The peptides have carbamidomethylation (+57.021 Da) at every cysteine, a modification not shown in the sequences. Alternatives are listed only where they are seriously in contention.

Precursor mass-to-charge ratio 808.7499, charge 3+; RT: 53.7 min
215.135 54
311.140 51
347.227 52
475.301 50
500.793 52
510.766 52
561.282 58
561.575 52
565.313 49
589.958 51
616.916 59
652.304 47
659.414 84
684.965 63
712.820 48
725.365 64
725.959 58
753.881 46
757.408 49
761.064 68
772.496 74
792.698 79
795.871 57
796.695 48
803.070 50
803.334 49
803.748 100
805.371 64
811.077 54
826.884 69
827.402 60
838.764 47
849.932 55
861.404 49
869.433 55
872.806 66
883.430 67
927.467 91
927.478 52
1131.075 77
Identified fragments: y3 at 347.227; y6 at 659.414; y7 at 772.496; y9 2+ at 500.793; y10 2+ at 565.313; b13 2+ at 826.884; b14 2+ at 883.430; b19-NH3 2+ at 1131.075; prec-NH3 3+ at 803.070
Plausible peptides:
1) LRETINEYFEENNLLAQSIK [probable, 90%]
Mods: none
Error: -2.2 ppm
Matched intensity: 24%
Measured neutral mass: 2423.228 Da
Order not fixed by the main ion series: L1-E10, L15-Q17, S18-K20

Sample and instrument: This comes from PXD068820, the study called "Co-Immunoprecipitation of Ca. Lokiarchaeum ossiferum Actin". The material is from Candidatus Lokiarchaeum ossiferum. Mild formaldehyde crosslinking, detergent lysis, anti-Lokiactin or IgG magnetic-bead IP; on-bead LysC/trypsin digestion, C18 StageTips; nanoLC (Aurora C18, 60 min gradient) on timsTOF HT in DDA-PASEF mode; FragPipe label-free quantification. Digestion was done with trypsin. For these measurements the instrument was timsTOF HT.